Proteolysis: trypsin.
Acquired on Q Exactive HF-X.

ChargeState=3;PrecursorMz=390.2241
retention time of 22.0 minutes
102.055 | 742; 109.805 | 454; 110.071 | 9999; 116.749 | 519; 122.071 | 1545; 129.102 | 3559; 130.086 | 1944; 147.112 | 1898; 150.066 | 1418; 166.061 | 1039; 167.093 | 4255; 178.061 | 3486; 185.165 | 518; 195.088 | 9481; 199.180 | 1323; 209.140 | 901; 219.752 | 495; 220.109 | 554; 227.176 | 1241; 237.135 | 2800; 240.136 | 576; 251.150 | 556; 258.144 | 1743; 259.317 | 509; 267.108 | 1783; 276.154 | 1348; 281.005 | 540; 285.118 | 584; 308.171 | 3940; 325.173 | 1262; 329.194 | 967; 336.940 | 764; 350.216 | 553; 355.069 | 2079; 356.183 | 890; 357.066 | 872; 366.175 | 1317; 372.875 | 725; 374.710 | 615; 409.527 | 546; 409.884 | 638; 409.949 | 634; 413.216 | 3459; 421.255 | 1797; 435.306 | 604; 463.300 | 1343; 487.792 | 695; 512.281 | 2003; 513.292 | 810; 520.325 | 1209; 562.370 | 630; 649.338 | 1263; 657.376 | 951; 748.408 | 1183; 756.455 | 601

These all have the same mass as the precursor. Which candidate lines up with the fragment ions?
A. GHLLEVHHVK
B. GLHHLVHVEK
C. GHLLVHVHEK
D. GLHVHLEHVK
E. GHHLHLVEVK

C = GHLLVHVHEK. The b and y ions that match come to 7 for A, 6 for B, 16 for C, 5 for D and 3 for E.

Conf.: 99%
Matched peaks:
- imm. H, 110.071
- b2, 195.088
- a2, 167.093
- b3, 308.171
- y1-H2O, 129.102
- y3, 413.216
- VH internal, 237.135
- y4, 512.281
- y1-NH3, 130.086
- y1, 147.112
- b4, 421.255
- HE internal, 267.108
- y2-H2O, 258.144
- y2, 276.154
- HLLV internal, 463.300
- LL-CO internal, 199.180
- VHE internal, 366.175
- y5, 649.338
- y5++, 325.173
- LL internal, 227.176
- b5, 520.325
- y6, 748.408
- b6++, 329.194
- b6, 657.376
- VH-CO internal, 209.140
- imm. E, 102.055
- y8++, 487.792
- y6++, 374.710
- b7, 756.455
- HL internal, 251.150
- LVH internal, 350.216